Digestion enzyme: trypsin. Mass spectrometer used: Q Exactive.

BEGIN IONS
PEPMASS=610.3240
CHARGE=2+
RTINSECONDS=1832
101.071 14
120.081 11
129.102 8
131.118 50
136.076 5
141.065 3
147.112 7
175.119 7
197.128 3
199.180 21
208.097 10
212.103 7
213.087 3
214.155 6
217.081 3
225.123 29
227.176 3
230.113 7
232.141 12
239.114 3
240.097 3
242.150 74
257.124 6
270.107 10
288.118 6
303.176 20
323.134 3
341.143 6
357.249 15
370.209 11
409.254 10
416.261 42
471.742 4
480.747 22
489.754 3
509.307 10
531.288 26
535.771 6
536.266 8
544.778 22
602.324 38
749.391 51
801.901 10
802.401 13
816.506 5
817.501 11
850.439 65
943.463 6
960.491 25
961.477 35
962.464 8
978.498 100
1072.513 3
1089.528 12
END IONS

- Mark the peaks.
  978.498,y9
242.150,b2
850.439,y8
749.391,y7
416.261,y4
602.324,y6
961.477,y9-NH3
225.123,b2-NH3
531.288,y5
960.491,y9-H2O
480.747,y9-H2O²⁺
544.778,y10-H2O²⁺
303.176,y3
101.071,imm(Q)
1089.528,y10-NH3
232.141,y2
370.209,b3
120.081,imm(F)
230.113,internal-QT
212.103,internal-QT-H2O
175.119,y1
257.124,internal-QQ
214.155,a2
489.754,y9²⁺

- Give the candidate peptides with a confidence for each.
  - LQQTFADIAGR - 0.99

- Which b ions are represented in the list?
  b2 and b3.

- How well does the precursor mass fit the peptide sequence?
  Referenced to the computed m/z of 610.3251, the error is -1.8 ppm.

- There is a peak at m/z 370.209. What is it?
  The m/z 370.209 peak is b3, meaning the first 3 residues (LQQ), charge 1+.

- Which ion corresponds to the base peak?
  m/z 978.498, ion y9, the last 9 residues (QTFADIAGR), charge 1+.